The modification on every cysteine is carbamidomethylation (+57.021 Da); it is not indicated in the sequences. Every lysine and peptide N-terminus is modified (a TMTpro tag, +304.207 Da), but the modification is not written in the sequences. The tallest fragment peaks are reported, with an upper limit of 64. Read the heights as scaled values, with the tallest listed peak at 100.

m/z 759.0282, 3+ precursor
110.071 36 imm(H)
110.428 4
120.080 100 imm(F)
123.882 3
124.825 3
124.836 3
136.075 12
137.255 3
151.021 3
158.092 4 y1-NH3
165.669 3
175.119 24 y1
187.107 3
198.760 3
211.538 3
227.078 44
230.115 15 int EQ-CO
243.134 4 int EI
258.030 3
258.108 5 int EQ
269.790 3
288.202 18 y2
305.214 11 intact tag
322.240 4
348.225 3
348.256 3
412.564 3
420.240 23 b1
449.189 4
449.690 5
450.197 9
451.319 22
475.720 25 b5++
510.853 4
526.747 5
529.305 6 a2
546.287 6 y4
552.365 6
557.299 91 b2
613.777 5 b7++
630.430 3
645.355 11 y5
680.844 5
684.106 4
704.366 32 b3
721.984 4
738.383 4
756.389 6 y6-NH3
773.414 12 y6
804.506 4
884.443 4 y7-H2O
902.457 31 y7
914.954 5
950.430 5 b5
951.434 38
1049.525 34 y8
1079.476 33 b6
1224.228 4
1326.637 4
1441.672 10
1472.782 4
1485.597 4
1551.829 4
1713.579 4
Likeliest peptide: DHFMDEFFEQVEEIR
Confidence: almost certain, 99%
Next best: -
Molecular formula: C96[13C]7H148N22[15N]2O32S
Monoisotopic mass: 2274.0588 Da
Precursor error: +1.8 ppm
Share of listed intensity explained: 67%
Source protein: Syntaxin-1B (Stx1b, P61265)
Protein positions: 26-40
Stretches of unproven order: M4-D5

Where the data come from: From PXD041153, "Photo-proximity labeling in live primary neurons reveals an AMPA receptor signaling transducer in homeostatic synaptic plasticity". This sample is of Rattus norvegicus origin. Sample conditions: material: primary neurons. The digest was prepared with trypsin. Recorded on Orbitrap Exploris 480. Processing: isotope clusters collapsed and converted to charge 1; other peaks left as measured.